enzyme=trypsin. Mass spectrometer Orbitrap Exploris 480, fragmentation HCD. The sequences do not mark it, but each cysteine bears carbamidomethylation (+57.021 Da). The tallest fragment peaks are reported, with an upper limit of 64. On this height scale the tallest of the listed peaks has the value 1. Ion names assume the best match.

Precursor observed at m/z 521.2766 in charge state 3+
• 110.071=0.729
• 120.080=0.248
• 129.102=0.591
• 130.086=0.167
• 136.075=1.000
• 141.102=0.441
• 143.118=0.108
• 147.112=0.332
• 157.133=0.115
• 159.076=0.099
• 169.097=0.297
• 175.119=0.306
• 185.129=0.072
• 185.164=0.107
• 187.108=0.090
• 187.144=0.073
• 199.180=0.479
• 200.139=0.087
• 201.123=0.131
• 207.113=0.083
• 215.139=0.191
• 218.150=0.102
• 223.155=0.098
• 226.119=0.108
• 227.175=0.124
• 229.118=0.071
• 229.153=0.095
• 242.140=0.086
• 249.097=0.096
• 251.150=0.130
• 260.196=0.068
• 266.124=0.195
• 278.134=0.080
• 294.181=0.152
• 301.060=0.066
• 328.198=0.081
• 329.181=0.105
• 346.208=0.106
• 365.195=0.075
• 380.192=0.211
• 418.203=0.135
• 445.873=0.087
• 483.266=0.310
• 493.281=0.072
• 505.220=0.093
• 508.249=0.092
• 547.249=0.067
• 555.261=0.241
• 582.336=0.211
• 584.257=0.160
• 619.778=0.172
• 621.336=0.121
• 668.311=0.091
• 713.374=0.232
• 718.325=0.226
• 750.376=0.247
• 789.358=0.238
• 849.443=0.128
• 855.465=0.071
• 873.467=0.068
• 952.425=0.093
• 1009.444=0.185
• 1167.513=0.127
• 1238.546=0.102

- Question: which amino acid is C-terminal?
  The residue is lysine (K).

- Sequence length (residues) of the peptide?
  Length: 13 residues.

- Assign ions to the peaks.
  [(147.112, "y1"), (218.150, "y2"), (346.208, "y3"), (483.266, "y4"), (242.140, "y4++"), (582.336, "y5"), (713.374, "y6"), (380.192, "b3"), (493.281, "b4"), (621.336, "b5"), (750.376, "b6"), (849.443, "b7"), (129.102, "y1-H2O"), (130.086, "y1-NH3"), (200.139, "y2-H2O"), (201.123, "y2-NH3"), (328.198, "y3-H2O"), (329.181, "y3-NH3"), (215.139, "a2"), (365.195, "internal VHQ"), (508.249, "internal EHLQ"), (110.071, "immonium H")]

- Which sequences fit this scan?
  LEHLQEVMVHQAK
Probability: 99%
Probable second peptide in the scan: LIPAGTGYAYHQDR/3 at m/z 521.26, with y1 175.119, b2 227.175, y3 418.203, y4 555.261, y5 718.325, y6 789.358, y7 952.425, y8 1009.444, y10 1167.513, y11 1238.546